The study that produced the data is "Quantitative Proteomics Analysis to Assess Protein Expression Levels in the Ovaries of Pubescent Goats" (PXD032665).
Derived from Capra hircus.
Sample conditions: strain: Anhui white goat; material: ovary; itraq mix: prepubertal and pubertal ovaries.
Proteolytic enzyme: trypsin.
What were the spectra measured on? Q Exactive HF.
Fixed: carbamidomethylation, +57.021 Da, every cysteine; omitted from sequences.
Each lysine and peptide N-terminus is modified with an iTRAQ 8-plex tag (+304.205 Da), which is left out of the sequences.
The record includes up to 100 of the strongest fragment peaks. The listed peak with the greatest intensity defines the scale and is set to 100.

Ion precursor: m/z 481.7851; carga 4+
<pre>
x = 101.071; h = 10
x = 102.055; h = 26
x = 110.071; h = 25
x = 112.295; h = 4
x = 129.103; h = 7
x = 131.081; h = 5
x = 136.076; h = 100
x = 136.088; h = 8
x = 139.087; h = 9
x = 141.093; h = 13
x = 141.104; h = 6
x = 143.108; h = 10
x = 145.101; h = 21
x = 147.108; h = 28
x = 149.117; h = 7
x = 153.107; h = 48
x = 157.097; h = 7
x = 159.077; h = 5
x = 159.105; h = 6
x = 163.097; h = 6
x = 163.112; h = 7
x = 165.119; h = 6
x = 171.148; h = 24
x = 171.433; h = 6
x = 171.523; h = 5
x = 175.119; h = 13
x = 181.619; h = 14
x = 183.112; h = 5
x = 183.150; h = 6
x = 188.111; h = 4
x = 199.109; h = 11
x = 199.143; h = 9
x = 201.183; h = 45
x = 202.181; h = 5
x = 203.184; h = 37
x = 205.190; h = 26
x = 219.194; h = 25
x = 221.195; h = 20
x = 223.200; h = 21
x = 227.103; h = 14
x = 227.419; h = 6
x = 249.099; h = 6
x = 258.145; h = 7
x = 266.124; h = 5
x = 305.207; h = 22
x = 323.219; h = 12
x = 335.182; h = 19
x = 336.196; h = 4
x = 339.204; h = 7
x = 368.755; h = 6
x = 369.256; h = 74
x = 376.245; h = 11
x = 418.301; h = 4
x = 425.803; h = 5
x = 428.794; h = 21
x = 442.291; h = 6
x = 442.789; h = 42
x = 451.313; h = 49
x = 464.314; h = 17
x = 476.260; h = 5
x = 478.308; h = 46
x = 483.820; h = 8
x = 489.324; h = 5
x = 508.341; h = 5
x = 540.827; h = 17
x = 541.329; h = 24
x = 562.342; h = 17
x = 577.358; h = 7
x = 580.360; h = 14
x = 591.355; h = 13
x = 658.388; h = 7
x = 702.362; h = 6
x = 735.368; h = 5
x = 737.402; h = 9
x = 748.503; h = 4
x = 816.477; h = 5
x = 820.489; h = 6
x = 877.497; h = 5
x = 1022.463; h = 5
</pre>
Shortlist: {"KFAPEYEK": "98%"}
Mods: only the fixed ones
Precursor error: -6.3 ppm
Intensity explained: 35%
Bond coverage: 6 of 7
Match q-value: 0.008
Residues whose order the peaks leave open: P4-E5
Interpreted peaks: 136.076 = Y immonium, 369.256 = b1++, 451.313 = y1, 478.308 = b3++, 442.789 = b2++, 102.055 = E immonium, 305.207 = whole tag, 562.342 = y2-H2O, 580.360 = y2, 591.355 = b5++, 737.402 = b7++